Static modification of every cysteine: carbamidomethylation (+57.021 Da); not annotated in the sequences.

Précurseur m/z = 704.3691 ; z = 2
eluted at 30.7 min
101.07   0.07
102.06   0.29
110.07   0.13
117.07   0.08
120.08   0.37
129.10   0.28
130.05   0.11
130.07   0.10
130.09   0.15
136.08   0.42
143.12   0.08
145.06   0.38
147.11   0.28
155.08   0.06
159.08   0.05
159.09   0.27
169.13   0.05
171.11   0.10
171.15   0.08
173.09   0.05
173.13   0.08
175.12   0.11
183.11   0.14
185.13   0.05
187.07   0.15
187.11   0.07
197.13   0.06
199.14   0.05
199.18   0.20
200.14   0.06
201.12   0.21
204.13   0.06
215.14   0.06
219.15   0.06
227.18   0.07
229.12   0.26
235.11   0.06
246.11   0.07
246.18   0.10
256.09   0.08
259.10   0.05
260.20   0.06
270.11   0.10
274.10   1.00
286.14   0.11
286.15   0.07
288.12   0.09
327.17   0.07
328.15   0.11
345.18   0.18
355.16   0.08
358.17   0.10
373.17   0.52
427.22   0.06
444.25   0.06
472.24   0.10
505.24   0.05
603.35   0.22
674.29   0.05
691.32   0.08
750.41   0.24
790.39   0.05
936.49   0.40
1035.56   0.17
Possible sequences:
1) SGEVVWFGSNVVK (prob. 99%)
Formula: C65H98N16O19; Calculated monoisotopic mass: 1406.7194 Da; Stretches of unproven order: S1-G2, G8-V11
Peaks accounted for: 147.11 y1; 246.18 y2; 603.35 y6; 750.41 y7; 936.49 y8; 1035.56 y9; 145.06 b2; 274.10 b3; 373.17 b4; 472.24 b5; 129.10 y1-H2O; 130.09 y1-NH3; 256.09 b3-H2O; 355.16 b4-H2O; 117.07 a2; 246.11 a3; 345.18 a4; 444.25 a5; 159.08 GE-CO internal; 171.15 VV-CO internal; 187.07 GE internal; 199.14 VV internal; 201.12 EV-CO internal; 229.12 EV internal; 259.10 GSN internal; 286.14 GEV internal; 286.15 VW internal; 358.17 GSNV internal; 102.06 immonium E; 120.08 immonium F; 159.09 immonium W

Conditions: Protease for the digest: trypsin. Instrument and fragmentation method: Q Exactive, HCD.